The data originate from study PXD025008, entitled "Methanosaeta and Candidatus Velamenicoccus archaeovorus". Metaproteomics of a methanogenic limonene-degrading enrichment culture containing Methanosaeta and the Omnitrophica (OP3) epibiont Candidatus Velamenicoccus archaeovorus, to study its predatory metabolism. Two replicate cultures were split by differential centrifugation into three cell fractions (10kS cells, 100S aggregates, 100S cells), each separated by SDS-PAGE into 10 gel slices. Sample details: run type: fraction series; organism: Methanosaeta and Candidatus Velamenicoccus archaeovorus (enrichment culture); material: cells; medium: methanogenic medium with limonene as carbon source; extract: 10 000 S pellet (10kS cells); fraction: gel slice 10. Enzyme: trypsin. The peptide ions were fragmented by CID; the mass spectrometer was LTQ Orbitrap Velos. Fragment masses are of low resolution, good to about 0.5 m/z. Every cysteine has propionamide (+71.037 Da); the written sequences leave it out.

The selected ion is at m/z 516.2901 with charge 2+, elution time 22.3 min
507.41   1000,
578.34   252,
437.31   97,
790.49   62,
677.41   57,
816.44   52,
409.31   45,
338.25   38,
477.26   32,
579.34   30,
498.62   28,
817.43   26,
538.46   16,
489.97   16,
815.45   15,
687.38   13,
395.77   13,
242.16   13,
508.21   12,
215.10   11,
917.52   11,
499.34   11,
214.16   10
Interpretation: QILVTTNDK
Match confidence: very high
Mods: none | Elemental formula: C44H78N12O16 | Precursor error: -0.2 ppm | Intensity explained: 85% | Backbone bonds with an ion: 4 of 8 | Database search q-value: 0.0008 | Residues the ladder does not order: Q1-I2, T6-K9
Matched peaks: a2+ (214.16), b2+ (242.16), b3-NH3+ (338.25), b4-NH3+ (437.31), y4+ (477.26), precursor-H2O++ (507.41), y5+ (578.34), y5+ isotope (579.34), y6+ (677.41), y7+ (790.49)